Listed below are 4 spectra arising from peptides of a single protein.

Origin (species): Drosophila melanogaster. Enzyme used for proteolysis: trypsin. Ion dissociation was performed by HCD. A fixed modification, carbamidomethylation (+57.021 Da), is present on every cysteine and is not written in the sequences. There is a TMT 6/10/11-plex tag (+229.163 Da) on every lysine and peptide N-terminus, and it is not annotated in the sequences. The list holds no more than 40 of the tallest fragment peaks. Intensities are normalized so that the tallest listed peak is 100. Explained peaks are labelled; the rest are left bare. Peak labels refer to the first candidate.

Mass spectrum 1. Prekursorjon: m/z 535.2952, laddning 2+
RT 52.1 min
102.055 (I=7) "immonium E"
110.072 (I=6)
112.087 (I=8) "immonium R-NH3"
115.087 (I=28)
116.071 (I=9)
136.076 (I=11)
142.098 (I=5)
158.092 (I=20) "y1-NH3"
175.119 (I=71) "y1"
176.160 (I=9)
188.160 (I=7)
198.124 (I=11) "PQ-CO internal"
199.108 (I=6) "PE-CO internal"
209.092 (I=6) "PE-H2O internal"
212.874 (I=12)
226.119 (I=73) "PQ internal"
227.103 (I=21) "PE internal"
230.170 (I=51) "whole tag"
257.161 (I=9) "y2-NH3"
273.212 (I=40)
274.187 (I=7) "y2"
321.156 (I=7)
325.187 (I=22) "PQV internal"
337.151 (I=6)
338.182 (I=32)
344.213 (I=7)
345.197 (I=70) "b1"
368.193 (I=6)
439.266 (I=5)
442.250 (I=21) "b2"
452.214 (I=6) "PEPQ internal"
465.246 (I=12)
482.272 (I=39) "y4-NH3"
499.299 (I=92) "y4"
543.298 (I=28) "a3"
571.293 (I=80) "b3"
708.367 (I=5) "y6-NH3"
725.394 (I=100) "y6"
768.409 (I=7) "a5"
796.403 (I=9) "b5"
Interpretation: DPEPQVR, 99%

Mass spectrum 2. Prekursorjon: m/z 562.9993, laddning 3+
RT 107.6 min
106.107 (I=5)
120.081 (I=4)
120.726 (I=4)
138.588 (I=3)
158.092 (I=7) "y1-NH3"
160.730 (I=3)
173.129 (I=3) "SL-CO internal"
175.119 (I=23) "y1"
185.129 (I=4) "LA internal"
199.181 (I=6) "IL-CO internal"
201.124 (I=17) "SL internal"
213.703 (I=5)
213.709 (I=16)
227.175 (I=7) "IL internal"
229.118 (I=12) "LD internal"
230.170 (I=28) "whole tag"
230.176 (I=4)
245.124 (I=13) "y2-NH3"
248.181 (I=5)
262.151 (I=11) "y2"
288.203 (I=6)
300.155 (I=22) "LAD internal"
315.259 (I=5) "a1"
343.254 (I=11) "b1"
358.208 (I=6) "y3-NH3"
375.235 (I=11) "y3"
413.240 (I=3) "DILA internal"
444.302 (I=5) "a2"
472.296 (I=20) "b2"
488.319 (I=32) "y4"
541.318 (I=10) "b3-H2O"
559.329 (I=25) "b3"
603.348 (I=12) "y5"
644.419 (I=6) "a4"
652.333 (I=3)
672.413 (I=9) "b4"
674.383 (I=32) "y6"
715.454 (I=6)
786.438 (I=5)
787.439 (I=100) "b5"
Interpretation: LESLDILADLLSR, 99%

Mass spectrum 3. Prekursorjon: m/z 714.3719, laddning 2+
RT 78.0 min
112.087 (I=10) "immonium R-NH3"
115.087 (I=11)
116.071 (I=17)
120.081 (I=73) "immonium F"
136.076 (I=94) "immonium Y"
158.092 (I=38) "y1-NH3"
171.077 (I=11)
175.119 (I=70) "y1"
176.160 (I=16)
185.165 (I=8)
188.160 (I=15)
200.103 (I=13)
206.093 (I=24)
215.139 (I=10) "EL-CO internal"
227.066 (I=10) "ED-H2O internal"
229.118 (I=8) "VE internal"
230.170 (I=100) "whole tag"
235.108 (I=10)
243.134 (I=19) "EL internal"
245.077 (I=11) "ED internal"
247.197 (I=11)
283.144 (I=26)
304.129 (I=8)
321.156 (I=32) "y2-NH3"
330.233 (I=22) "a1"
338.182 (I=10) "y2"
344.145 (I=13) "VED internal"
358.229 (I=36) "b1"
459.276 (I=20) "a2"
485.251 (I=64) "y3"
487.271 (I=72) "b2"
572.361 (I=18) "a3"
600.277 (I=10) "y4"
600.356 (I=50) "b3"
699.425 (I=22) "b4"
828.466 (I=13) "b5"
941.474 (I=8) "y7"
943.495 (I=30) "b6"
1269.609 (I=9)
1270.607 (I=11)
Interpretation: QELVEDFYR, 99%

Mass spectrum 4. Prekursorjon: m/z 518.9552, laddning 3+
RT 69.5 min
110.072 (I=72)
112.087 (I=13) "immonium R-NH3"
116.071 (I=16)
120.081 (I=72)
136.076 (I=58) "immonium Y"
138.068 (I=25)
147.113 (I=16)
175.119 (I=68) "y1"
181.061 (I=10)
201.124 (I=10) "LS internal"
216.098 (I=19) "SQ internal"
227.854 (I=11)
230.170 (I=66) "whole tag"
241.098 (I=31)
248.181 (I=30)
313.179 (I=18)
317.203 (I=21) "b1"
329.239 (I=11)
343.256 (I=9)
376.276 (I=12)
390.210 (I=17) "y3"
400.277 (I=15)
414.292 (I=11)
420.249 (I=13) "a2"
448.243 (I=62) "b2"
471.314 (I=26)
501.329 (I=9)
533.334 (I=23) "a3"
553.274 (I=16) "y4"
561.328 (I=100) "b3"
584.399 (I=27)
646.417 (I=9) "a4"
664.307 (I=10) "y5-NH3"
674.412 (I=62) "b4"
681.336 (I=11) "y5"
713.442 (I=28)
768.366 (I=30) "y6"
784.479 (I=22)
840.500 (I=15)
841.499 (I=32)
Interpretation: SMLLLSQYSQR, 99%

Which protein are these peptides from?
Cullin-associated NEDD8-dissociated protein 1 (Cand1, Q9VKY2).

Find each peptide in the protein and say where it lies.
LESLDILADLLSR (150-162), SMLLLSQYSQR (254-264), QELVEDFYR (361-369), DPEPQVR (1033-1039).

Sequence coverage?
That is 40 of 1248 residues, so 3%.